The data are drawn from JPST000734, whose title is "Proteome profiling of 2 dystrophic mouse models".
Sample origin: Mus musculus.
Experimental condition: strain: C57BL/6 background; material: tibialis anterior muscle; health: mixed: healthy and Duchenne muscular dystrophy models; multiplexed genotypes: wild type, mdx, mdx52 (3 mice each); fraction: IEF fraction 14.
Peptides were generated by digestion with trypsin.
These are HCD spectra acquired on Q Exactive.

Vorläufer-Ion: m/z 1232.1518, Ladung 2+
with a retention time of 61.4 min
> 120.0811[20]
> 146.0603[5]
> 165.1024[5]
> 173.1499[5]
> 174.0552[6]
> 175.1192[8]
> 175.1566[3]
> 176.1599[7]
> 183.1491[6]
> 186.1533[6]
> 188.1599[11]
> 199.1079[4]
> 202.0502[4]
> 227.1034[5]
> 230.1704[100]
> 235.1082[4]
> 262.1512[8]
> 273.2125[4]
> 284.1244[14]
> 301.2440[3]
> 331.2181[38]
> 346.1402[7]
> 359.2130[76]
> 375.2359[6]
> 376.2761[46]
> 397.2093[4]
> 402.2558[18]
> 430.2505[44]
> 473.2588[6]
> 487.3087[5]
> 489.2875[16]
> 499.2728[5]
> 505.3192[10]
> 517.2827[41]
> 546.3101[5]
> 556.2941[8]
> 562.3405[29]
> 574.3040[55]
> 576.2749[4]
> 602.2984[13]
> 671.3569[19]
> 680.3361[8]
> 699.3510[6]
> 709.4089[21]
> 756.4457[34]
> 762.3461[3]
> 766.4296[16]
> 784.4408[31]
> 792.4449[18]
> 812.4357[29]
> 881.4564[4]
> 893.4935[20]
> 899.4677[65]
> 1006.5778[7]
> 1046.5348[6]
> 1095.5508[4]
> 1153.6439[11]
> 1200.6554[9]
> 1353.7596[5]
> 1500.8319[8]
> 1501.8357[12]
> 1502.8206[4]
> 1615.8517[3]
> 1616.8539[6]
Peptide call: (tmt)-EASGPIN(deam)FTVFLTM(ox)FGEK(tmt)
Confidence: confident
Modified residues: a TMT 6/10/11-plex tag on the N-terminus, deamidation on N7, oxidation on M14 and a TMT 6/10/11-plex tag on K18; Chemical formula: C108[13C]8H177N21[15N]2O33S; Calculated mass: 2462.2809 Da; Error: +3.3 ppm; Matched intensity: 79%; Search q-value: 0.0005; Neutral mass: 2462.289 Da; Order taken from the database: T9-M14
Interpreted peaks:
120.08	imm(F)
230.17	tag ion
331.22	a1
359.21	b1
376.28	y1
402.26	a2
430.25	b2
487.31	y2-H2O
489.29	a3
499.27	b3-H2O
505.32	y2
517.28	b3
546.31	a4
556.29	b4-H2O
562.34	y3
574.30	b4
671.36	b5
709.41	y4
756.45	a6
766.43	b6-H2O
784.44	b6
792.44	y5-CH4SO
881.46	b7-H2O
893.49	y6-CH4SO
899.47	b7
1006.58	y7-CH4SO
1046.53	b8
1153.64	y8-CH4SO
1353.76	y10-CH4SO
1500.83	y11-CH4SO
1501.84	y11-CH4SO M+1
1615.85	y12-CH4SO
1616.85	y12-CH4SO M+1